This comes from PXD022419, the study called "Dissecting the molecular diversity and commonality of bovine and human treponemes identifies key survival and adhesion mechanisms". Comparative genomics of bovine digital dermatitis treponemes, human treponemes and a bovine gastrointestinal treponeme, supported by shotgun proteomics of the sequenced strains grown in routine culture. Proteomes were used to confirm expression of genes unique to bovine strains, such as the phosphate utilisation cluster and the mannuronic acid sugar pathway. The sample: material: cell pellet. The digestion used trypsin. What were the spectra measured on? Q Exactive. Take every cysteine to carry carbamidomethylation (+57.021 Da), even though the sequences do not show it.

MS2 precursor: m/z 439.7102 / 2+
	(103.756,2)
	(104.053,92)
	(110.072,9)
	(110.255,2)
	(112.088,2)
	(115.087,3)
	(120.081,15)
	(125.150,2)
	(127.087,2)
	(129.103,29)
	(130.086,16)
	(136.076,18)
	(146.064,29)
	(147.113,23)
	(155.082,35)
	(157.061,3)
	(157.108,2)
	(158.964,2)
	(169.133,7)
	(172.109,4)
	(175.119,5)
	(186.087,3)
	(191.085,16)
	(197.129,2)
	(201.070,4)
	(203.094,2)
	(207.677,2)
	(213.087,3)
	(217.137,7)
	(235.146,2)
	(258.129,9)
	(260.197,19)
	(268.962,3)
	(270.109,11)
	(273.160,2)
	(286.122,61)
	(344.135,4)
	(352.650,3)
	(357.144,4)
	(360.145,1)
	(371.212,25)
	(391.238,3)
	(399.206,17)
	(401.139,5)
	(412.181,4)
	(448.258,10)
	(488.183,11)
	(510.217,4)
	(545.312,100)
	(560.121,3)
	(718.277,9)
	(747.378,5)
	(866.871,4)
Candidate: MSDPGMIK (99%)
Modified residues: none
Molecular formula: C36H63N9O12S2
Error: +2.4 ppm
Bond coverage: 6 of 7
Source protein: Pyridoxal 5'-phosphate synthase subunit PdxS (pdxS, A0A0B7GZH6)
Observed mass: 877.406 Da
Stretches of unproven order: S2-D3
Peak identities: 147.113 -> y(1), 260.197 -> y(2), 391.238 -> y(3), 448.258 -> y(4), 545.312 -> y(5), 273.160 -> y(5)++, 747.378 -> y(7), 488.183 -> b(5), 129.103 -> y(1)-H2O, 130.086 -> y(1)-NH3, 201.070 -> b(2)-H2O, 191.085 -> a(2), 127.087 -> internal PG-CO, 155.082 -> internal PG, 213.087 -> internal DP, 270.109 -> internal DPG, 286.122 -> internal PGM, 357.144 -> internal SDPG, 399.206 -> internal PGMI, 104.053 -> imm M